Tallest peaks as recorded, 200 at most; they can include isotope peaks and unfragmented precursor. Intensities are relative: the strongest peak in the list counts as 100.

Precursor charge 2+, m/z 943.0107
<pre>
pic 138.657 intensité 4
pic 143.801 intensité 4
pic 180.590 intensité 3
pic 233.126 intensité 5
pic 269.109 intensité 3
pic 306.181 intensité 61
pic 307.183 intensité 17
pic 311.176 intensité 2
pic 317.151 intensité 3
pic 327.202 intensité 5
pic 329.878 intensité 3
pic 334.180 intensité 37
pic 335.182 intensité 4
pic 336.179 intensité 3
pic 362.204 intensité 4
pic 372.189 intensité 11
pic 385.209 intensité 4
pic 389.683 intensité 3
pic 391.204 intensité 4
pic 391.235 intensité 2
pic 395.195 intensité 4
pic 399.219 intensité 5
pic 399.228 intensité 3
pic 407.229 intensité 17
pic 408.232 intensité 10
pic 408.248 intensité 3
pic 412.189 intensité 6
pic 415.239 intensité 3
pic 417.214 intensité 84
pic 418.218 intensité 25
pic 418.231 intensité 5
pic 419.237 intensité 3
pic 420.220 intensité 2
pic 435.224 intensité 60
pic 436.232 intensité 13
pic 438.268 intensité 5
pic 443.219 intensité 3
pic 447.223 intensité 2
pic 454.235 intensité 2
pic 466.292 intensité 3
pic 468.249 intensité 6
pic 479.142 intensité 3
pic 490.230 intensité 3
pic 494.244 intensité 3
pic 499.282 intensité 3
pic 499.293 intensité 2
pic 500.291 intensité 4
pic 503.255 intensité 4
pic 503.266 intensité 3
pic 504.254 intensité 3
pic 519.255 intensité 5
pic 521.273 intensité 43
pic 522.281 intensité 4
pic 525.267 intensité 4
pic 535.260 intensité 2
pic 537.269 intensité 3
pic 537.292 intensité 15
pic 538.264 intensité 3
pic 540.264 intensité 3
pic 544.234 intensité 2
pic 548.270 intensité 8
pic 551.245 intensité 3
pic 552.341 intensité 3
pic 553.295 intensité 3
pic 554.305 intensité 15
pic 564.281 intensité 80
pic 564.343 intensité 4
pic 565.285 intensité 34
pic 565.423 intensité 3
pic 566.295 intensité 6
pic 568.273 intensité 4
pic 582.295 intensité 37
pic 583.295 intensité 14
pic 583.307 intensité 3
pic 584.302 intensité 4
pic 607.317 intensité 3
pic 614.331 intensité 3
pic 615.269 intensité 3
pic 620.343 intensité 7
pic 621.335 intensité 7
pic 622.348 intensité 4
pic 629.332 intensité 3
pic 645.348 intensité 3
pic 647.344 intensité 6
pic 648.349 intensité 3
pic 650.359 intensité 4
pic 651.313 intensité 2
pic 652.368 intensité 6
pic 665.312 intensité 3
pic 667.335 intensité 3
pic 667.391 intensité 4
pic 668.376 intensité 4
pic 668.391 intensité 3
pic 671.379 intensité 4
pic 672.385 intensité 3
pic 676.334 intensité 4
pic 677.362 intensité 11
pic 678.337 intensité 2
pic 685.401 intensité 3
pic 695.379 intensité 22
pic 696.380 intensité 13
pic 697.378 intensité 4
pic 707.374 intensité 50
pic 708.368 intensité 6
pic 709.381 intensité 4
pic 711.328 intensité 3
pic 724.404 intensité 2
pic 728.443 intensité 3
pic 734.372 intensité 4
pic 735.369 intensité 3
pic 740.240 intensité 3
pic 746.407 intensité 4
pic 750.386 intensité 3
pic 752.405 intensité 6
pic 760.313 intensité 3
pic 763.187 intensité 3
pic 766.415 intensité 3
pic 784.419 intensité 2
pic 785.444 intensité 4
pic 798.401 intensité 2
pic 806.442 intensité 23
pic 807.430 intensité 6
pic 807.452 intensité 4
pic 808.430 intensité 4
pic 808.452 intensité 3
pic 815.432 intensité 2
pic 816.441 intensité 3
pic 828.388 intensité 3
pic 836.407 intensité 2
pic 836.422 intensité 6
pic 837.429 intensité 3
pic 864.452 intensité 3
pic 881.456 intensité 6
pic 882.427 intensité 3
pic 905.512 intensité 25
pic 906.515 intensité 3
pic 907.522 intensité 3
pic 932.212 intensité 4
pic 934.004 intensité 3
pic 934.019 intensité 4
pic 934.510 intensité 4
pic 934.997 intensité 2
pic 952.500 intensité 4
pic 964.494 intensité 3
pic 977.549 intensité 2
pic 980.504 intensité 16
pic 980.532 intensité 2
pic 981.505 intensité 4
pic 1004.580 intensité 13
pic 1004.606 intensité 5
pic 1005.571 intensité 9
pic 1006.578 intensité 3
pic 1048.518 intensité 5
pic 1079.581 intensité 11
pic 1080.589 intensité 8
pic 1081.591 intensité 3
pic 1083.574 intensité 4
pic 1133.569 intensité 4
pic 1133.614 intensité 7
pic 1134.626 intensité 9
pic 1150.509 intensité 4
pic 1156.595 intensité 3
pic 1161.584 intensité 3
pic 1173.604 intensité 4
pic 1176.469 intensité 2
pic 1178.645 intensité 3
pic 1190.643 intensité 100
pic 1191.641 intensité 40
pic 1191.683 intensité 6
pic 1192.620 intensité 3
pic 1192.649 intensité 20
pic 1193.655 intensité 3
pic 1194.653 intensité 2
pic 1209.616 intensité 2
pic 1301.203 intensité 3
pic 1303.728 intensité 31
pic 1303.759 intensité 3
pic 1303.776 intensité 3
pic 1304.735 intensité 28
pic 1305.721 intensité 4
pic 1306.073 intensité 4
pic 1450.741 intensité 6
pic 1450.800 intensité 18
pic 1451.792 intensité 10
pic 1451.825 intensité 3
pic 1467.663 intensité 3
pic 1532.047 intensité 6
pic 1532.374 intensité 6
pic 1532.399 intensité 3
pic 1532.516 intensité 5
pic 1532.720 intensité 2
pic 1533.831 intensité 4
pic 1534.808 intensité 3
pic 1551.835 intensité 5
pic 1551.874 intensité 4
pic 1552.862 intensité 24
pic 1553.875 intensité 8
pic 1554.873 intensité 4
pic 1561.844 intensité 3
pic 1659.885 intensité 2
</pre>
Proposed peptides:
#1 (+57.02)-IYTFIGEVVVSVNPYK (prob. 0.70)
Measured neutral mass: 1884.007 Da
Assignments: 407.229 -> y3 | 521.273 -> y4 | 620.343 -> y5 | 707.374 -> y6 | 806.442 -> y7 | 905.512 -> y8 | 1004.580 -> y9 | 1133.614 -> y10 | 1190.643 -> y11 | 1303.728 -> y12 | 652.368 -> y12^2 | 1450.800 -> y13 | 1551.835 -> y14 | 334.180 -> b2 | 435.224 -> b3 | 582.295 -> b4 | 695.379 -> b5 | 752.405 -> b6 | 980.504 -> b8 | 1079.581 -> b9 | 1178.645 -> b10 | 503.266 -> y4-H2O | 1533.831 -> y14-H2O | 1534.808 -> y14-NH3 | 417.214 -> b3-H2O | 564.281 -> b4-H2O | 677.362 -> b5-H2O | 306.181 -> a2 | 724.404 -> a6 | 934.004 -> p-H2O^2 | 385.209 -> int GEVV | 399.228 -> int IGEV | 412.189 -> int YTF | 447.223 -> int FIGE | 307.183 -> a2 13C | 335.182 -> b2 13C | 408.232 -> y3 13C | 418.218 -> b3-H2O 13C | 522.281 -> y4 13C | 565.285 -> b4-H2O 13C | 583.295 -> b4 13C | 584.302 -> b4 13C2 | 696.380 -> b5 13C | 697.378 -> b5 13C2 | 807.452 -> y7 13C | 808.452 -> y7 13C2 | 906.515 -> y8 13C | 934.510 -> p-H2O^2 13C | 981.505 -> b8 13C | 1080.589 -> b9 13C | 1081.591 -> b9 13C2 | 1134.626 -> y10 13C | 1191.641 -> y11 13C | 1192.649 -> y11 13C2 | 1193.655 -> y11 13C3 | 1304.735 -> y12 13C | 1451.792 -> y13 13C

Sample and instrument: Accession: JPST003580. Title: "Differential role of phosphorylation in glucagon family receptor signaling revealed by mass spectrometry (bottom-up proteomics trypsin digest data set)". Species: Homo sapiens. Experimental condition: strain: FreeStyle 293-F; material: cells; treatment: vehicle (DMSO); time: 10 min. Protease used: trypsin.